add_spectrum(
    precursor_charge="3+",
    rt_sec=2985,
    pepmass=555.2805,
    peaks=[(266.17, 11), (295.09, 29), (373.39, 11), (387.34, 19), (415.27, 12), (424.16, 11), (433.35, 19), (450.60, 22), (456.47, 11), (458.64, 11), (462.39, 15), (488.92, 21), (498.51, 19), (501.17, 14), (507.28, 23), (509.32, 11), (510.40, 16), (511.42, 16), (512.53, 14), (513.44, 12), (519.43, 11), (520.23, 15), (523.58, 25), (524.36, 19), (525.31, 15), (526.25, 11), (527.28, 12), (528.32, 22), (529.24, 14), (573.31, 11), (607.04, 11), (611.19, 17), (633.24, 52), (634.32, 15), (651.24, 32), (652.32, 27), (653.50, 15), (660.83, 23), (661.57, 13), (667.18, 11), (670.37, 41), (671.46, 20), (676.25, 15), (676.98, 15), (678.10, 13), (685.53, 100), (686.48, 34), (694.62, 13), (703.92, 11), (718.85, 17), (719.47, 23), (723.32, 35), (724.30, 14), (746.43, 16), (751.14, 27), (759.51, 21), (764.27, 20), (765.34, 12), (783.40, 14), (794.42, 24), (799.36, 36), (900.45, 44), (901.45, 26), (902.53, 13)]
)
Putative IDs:
1. (+26.02)-HMPTGTLTESWLHK, 75%
Measured neutral mass: 1662.820 Da
Annotated peaks:
685.53 → y12++
633.24 → b6-H2O+
900.45 → y7+
670.37 → y5+
799.36 → y6+
651.24 → b6+
295.09 → b2+
751.14 → y13++
901.45 → y7+ M+1
507.28 → y8++
450.60 → y7++
759.51 → b13++
671.46 → y5+ M+1
764.27 → b7+
433.35 → b8++
765.34 → b7+ M+1

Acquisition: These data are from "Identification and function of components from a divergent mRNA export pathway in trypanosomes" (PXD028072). Sample organism: Trypanosoma cruzi Dm28c. Proteins were subjected to digestion with trypsin. Run on LTQ Orbitrap XL ETD. The fragment scans are low resolution (about ±0.5 m/z).